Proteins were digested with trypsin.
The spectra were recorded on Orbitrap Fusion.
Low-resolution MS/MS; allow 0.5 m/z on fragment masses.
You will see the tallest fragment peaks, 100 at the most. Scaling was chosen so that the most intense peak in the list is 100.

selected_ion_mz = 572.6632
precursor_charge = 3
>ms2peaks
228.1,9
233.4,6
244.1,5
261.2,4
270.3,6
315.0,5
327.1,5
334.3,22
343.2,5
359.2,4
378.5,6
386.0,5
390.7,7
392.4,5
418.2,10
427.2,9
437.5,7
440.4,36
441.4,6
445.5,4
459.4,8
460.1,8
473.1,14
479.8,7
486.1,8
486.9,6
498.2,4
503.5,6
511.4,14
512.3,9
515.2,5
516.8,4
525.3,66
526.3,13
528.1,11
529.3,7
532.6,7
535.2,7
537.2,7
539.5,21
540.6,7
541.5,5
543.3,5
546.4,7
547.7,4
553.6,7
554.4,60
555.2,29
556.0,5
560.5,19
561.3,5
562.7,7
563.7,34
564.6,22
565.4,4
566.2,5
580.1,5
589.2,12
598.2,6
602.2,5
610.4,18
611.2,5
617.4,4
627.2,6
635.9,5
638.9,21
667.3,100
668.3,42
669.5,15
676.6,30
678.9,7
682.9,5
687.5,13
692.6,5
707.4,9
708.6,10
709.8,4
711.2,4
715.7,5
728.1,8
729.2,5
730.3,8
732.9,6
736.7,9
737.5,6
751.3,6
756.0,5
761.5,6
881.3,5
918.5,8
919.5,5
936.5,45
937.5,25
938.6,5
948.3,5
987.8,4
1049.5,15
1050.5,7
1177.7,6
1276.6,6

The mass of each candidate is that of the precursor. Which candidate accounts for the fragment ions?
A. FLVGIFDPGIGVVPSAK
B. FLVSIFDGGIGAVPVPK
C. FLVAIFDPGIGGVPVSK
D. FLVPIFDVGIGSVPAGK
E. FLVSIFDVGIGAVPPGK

FLVSIFDGGIGAVPVPK, choice B. Matching the b and y ions to the spectrum gives 4 for A, 18 for B, 6 for C, 3 for D and 5 for E.

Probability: 0.99
Explained peaks:
261.2: b(2)
334.3: y(7)^2
440.4: y(4) or b(8)^2
525.3: b(10)^2
539.5: y(5)
540.6: y(5)+i
560.5: b(5)
561.3: b(5)+i
589.2: b(12)^2
610.4: y(6)
638.9: b(13)^2
667.3: y(7)
668.3: y(7)+i
687.5: b(14)^2
707.4: b(6)
936.5: b(9)
937.5: b(9)+i
1049.5: b(10)
1050.5: b(10)+i
1177.7: b(12)